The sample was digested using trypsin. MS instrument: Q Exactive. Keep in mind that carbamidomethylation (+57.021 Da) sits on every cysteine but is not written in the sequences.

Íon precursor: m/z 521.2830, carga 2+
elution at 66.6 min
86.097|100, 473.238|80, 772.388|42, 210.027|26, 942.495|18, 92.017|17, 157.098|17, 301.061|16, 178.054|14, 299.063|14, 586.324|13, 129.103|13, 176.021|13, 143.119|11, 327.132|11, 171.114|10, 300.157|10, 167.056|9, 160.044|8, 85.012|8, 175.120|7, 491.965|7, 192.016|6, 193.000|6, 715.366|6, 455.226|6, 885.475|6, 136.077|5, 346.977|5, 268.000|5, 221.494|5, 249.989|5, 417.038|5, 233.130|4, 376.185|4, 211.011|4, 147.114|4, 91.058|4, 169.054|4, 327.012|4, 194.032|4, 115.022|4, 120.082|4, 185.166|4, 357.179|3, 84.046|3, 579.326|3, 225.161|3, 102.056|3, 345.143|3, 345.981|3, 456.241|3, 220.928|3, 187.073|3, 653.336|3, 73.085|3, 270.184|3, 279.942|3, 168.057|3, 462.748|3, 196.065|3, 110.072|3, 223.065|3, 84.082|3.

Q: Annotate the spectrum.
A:
* 86.097 = imm L/I
* 473.238 = y5
* 772.388 = y8
* 942.495 = y10
* 157.098 = b2
* 586.324 = y6
* 129.103 = a2
* 143.119 = internal-GL-CO
* 327.132 = internal-PGGD
* 171.114 = internal-GL
* 300.157 = internal-LGE
* 715.366 = y7
* 455.226 = y5-H2O
* 885.475 = y9
* 376.185 = y4
* 147.114 = y1
* 357.179 = internal-GLGE
* 84.046 = imm E-H2O
* 102.056 = imm E
* 187.073 = internal-GE
* 270.184 = b3
* 462.748 = y10-H2O++
* 84.082 = imm K-NH3

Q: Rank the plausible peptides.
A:
* VGLGEIPGGDK 99%

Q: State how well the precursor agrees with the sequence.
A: The m/z calculates to 521.2824, so the error is +1.2 ppm.

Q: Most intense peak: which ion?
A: m/z 86.097 is assigned as imm L/I, that is, the immonium ion of leucine or isoleucine.

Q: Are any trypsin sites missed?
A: None.

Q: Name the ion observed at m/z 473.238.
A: mz=473.238; ion=y5; description=the last 5 residues (PGGDK), charge 1+